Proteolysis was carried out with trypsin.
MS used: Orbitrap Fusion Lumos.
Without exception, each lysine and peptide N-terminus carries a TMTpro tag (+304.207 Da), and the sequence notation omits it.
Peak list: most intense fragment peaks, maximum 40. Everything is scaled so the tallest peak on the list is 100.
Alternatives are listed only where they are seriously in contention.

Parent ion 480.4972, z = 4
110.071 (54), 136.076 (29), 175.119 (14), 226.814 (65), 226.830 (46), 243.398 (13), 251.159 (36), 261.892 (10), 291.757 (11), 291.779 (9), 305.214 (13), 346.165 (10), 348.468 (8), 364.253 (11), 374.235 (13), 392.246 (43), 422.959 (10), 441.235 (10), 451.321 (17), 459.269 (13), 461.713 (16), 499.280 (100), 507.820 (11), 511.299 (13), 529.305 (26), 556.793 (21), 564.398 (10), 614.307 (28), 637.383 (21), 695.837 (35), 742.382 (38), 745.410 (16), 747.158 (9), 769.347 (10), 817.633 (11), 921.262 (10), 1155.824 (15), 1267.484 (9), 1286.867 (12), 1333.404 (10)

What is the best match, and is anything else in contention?
SHYDDVRPGEVGQR (confidence 99%)

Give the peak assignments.
499.28 = y_9^2 | 110.07 = Imm-H | 392.25 = b_1 | 742.38 = y_7 | 695.84 = y_12^2 | 136.08 = Imm-Y | 614.31 = y_11^2 | 529.31 = b_2 | 556.79 = y_10^2 | 461.71 = b_5^2 | 175.12 = y_1 | 511.30 = b_2-18 | 459.27 = y_4 | 305.21 = tag ion | 364.25 = a_1 | 441.24 = y_8-17^2

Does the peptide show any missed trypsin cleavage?
Count: 0.

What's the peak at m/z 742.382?
The ion y_7 accounts for m/z 742.382: the last 7 residues (PGEVGQR), charge 1+.

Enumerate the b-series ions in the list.
b1, b2 and b5.

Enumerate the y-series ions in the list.
y1, y4, y7, y9, y10, y11 and y12.